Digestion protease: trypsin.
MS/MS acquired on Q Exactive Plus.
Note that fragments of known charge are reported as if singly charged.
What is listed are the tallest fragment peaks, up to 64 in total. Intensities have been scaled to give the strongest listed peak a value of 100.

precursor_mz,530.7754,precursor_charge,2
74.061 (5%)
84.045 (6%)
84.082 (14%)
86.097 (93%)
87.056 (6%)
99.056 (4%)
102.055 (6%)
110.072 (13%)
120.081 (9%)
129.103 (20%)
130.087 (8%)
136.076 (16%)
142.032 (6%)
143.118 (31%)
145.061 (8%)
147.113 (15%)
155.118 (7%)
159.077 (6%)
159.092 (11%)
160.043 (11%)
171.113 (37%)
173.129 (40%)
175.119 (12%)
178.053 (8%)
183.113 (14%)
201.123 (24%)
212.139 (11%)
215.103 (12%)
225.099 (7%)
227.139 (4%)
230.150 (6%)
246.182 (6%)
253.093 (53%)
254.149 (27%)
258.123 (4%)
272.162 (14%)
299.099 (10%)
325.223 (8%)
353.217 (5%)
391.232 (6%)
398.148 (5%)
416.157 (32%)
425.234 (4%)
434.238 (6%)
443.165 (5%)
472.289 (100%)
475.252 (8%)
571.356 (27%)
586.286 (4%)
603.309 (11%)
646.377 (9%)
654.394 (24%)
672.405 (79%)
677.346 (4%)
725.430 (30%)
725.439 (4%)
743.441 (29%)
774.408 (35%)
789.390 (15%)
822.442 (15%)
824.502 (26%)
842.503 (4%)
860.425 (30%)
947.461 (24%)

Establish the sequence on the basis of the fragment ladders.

With a charge of 2+, the precursor at m/z 530.7754 amounts to 1059.536 Da as a neutral molecule.

y series from the C-terminal end, starting value H2O + H+ (19.018):
y1 147.113: +128.095 = K
y2 246.182: +99.069 = V
y4 475.252: +229.070 = possibly D + N
y5 603.309: +128.057 = Q
y6 789.390: +186.081 = W
y7 860.425: +71.035 = A
y8 947.461: +87.036 = S
Mass difference, last y ion to MH+: 113.08 = L/I

b series (read from the N-terminus; start 1.007, a proton):
b2 201.123: +200.116 = possibly L/I + S, or T + V
b3 272.162: +71.039 = A

From these steps alone: LSAWQ{229.070}VK. Leu and Ile weigh the same, so both are written L.

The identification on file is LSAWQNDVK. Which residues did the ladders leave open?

The gap of 229.070 is ND, calculated 229.070.
The peptide's calculated mass is 1059.535 Da.

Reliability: near certain
Fragment annotation: immonium Q-17 = 84.045, immonium K-17 = 84.082, immonium L/I = 86.097, immonium N = 87.056, y1-18 = 129.103, y1-17 = 130.087, y1 = 147.113, immonium W = 159.092, a2 = 173.129, b2-18 = 183.113, b2 = 201.123, y2 = 246.182, b3-18 = 254.149, b3 = 272.162, y4 = 475.252, y5-17 = 586.286, y5 = 603.309, y6 = 789.390, y7 = 860.425, y8 = 947.461